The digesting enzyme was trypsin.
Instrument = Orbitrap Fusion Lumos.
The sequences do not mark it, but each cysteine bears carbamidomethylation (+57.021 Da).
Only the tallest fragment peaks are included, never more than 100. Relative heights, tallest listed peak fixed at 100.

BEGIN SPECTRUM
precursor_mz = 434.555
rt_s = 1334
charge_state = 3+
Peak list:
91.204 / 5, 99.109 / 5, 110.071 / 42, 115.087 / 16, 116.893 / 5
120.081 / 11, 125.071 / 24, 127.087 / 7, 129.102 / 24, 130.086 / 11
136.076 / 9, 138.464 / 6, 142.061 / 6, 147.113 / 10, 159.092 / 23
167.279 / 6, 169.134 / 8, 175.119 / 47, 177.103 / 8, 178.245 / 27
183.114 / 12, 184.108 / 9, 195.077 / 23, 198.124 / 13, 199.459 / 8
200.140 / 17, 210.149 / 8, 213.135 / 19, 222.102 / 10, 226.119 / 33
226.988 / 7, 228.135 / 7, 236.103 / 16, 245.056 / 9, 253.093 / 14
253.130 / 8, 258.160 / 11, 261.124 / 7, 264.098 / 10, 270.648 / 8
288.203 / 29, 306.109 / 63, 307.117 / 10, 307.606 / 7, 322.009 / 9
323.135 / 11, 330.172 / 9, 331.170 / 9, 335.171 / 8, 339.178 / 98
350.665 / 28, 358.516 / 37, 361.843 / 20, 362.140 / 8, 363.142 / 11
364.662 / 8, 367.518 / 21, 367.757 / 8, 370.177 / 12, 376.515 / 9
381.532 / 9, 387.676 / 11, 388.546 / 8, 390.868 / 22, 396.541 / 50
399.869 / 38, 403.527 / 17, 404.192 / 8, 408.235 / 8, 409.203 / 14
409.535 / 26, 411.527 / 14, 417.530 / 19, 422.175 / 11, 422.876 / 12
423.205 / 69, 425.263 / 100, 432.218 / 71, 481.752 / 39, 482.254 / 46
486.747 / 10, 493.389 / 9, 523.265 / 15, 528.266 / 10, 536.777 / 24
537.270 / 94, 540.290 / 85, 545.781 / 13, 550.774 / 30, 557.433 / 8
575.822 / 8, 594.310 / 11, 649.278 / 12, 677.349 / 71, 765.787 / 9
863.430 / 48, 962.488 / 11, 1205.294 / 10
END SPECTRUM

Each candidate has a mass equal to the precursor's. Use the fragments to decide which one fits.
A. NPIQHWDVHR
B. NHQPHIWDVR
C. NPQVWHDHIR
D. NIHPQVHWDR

NPQVWHDHIR, candidate C. Matched b and y ions by option: 3 for A, 2 for B, 14 for C and 3 for D.

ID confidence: confident
Ion assignments: 425.263 (y3+), 339.178 (y5++), 537.270 (y8-NH3++), 540.290 (y4+), 432.218 (y6++), 677.349 (y5+), 396.541 (y9+++), 863.430 (y6+), 175.119 (y1+), 482.254 (y7++ M+1), 110.071 (immonium H), 481.752 (y7++), 226.119 (int(PQ)), 288.203 (y2+), 536.777 (y8-H2O++), 195.077 (b2-NH3+), 159.092 (immonium W), 213.135 (y3++), 200.140 (int(QV-CO)), 523.265 (y4-NH3+), 253.093 (int(HD)), 198.124 (int(PQ-CO)), 545.781 (y8++), 323.135 (b3-NH3+), 962.488 (y7+), 594.310 (y9++), 184.108 (a2+), 330.172 (y5-H2O++), 408.235 (y3-NH3+), 270.648 (y4++), 228.135 (int(QV))